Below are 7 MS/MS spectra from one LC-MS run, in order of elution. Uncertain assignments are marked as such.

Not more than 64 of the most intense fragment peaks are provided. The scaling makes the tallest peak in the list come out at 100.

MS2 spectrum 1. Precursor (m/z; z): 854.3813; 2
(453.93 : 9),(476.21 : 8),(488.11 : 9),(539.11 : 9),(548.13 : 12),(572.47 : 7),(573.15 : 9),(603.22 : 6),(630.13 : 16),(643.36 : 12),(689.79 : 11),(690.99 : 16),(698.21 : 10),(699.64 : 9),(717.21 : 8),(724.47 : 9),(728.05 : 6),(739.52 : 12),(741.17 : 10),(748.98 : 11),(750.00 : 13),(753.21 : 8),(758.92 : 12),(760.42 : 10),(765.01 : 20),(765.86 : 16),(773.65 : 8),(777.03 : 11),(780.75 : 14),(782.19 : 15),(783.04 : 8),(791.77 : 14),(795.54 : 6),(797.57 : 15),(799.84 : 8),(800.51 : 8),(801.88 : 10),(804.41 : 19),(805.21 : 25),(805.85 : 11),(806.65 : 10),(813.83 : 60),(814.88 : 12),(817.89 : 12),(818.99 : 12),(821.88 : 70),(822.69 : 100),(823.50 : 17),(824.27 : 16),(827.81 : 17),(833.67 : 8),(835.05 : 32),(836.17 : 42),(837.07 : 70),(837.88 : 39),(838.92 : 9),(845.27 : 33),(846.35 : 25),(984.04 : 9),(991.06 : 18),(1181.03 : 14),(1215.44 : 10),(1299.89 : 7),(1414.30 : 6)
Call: NM[Oxidation]GYQNQPEHQAFK
How sure: 0.50
Annotated peaks: precursor-H2O++ (845.27), y5 (630.13), y13++ (797.57), b10 (1215.44), y4-NH3 (476.21)

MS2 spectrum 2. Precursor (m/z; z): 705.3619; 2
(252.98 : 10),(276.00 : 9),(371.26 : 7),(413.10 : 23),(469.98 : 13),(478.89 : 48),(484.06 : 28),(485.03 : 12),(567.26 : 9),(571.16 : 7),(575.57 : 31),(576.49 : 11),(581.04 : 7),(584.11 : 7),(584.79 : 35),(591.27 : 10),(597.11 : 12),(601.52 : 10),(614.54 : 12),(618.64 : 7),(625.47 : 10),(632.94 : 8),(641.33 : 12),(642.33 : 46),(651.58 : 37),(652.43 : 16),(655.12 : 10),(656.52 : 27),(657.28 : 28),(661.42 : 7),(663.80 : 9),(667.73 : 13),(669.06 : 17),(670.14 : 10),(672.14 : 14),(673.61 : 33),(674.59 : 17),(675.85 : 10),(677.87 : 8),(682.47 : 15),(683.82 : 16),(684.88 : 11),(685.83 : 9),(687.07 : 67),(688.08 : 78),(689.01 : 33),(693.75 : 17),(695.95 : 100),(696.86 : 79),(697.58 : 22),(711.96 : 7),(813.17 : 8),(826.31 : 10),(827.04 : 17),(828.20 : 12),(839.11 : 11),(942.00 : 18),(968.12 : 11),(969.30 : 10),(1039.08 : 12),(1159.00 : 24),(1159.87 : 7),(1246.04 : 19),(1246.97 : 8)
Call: LEQAENQLAHTR
How sure: 0.85
Formula: C58H96N20O21 | Mass error: +2.4 ppm
Annotated peaks: precursor-H2O++ (695.95), y10++ (584.79), y4 (484.06), y3 (413.10), y4 iso1 (485.03), y5 (597.11), y2 (276.00), b5 (571.16), b3 (371.26), b11++ (618.64)

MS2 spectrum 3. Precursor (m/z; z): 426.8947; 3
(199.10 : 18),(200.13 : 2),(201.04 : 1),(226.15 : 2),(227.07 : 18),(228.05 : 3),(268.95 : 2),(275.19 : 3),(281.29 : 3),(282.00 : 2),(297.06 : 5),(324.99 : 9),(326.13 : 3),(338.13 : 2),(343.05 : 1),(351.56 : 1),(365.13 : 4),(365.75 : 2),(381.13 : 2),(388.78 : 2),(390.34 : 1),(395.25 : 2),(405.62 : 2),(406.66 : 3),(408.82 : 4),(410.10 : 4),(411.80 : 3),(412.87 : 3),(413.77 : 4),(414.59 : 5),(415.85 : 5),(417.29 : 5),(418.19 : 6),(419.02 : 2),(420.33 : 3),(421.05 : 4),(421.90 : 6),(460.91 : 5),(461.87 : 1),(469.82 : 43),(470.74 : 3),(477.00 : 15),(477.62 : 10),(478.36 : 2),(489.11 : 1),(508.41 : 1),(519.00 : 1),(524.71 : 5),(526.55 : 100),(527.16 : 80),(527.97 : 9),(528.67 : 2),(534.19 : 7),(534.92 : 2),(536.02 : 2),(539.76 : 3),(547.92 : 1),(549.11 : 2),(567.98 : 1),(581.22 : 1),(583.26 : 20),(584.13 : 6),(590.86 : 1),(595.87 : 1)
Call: ILVYDNEEKR
How sure: 0.75
Annotated peaks: y8++ (526.55), y9++ (583.26), a2 (199.10), b2 (227.07), y7++ (477.00)

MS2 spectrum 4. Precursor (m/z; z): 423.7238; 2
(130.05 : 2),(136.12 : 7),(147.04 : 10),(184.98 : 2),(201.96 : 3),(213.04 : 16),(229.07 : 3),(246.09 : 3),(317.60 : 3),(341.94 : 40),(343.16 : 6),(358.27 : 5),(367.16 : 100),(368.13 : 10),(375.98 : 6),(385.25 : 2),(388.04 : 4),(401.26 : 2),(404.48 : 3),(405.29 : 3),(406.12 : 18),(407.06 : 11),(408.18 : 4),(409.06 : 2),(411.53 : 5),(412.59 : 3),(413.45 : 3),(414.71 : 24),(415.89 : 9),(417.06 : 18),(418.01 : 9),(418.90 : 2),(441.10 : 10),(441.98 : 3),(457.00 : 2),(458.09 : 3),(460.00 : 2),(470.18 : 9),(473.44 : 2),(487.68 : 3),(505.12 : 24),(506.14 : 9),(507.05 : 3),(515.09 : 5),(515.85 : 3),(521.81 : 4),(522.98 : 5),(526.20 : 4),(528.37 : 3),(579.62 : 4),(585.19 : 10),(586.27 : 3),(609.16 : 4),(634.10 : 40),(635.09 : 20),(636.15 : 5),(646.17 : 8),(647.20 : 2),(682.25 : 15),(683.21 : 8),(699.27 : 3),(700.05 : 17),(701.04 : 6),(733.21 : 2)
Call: [Acetyl]-AVEVC[Carbamidomethyl]VK
How sure: 0.90
Formula: C36H63N9O12S | Mass error: +1.6 ppm
Annotated peaks: y6++ (367.16), y5 (634.10), b3 (341.94), y4 (505.12), precursor-H2O++ (414.71), y5 iso1 (635.09), y3 (406.12), b6 (700.05), b2 (213.04), b6-H2O (682.25), y1 (147.04), b4 (441.10), y4 iso1 (506.14), b6-H2O iso1 (683.21), b6 iso1 (701.04), y3-H2O (388.04), y2 (246.09), y2-NH3 (229.07), b4 iso1 (441.98), a2 (184.98), y6 (733.21)

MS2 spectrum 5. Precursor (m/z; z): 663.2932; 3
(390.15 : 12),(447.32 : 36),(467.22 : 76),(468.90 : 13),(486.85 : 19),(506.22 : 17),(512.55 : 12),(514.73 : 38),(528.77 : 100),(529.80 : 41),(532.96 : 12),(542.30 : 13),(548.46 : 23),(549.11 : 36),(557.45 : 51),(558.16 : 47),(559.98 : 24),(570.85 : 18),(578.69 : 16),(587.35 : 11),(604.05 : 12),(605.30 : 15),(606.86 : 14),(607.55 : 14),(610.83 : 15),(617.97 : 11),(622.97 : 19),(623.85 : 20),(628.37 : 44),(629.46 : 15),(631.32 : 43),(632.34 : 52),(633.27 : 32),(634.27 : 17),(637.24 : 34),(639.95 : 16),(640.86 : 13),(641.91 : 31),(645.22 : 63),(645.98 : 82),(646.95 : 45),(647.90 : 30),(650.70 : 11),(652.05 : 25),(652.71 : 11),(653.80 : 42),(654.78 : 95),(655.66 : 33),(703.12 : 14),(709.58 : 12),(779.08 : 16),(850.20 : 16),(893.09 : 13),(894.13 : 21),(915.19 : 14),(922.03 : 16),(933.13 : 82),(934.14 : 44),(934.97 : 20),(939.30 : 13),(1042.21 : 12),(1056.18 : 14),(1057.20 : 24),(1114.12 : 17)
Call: none found

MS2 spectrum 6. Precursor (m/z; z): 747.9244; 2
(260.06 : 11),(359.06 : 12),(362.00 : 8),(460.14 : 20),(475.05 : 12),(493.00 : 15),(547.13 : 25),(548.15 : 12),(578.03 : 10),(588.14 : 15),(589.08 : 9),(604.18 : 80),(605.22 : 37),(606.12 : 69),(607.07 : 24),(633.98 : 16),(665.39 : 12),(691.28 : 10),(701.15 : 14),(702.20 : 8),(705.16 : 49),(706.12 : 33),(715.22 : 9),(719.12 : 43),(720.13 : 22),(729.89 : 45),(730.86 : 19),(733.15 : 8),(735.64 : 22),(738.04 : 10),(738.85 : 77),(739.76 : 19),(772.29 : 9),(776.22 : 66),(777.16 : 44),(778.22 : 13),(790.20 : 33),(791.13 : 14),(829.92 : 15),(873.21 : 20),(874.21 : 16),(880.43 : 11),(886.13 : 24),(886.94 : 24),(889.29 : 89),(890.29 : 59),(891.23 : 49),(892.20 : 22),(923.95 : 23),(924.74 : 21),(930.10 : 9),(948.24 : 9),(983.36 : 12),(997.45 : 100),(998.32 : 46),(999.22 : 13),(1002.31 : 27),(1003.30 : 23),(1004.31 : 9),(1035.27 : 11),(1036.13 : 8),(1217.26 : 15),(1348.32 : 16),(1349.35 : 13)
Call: DLFTKSTLETVLK
How sure: 0.70
Annotated peaks: precursor-H2O++ (738.85), y4 (460.14), y11++ (633.98), b5-NH3 (588.14), y3 or b3-NH3 (359.06), y2 (260.06)

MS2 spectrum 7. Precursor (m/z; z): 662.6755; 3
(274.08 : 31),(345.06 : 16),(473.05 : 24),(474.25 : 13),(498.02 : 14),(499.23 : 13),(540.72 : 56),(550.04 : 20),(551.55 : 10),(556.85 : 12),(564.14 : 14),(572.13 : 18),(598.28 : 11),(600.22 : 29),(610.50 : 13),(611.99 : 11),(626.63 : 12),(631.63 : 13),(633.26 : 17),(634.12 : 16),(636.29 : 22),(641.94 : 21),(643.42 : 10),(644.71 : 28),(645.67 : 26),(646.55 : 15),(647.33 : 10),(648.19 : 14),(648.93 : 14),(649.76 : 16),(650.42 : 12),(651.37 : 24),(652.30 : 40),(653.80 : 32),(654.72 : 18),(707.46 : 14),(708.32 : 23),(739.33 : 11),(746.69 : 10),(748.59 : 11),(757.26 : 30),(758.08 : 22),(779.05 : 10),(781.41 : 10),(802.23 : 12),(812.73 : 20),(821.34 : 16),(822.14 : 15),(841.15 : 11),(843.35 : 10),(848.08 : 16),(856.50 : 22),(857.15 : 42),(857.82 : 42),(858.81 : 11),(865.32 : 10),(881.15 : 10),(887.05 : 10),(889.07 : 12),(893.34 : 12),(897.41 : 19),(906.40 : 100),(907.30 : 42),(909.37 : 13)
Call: RVDYMSIYASDLVQAVR
How sure: 0.45
Annotated peaks: b16++ (906.40), b15++ (857.15), y12-H2O++ (652.30), y2 (274.08), b13++ (757.26), b11++ (651.37), y4 (473.05), b9++ (550.04), y5 (572.13), b14++ (821.34), y3 (345.06), b7 (865.32)

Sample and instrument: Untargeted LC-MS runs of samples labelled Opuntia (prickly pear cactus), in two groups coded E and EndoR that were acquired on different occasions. Digestion enzyme: trypsin. MS/MS fragmentation: CID. Low-resolution MS/MS; allow 0.5 m/z on fragment masses.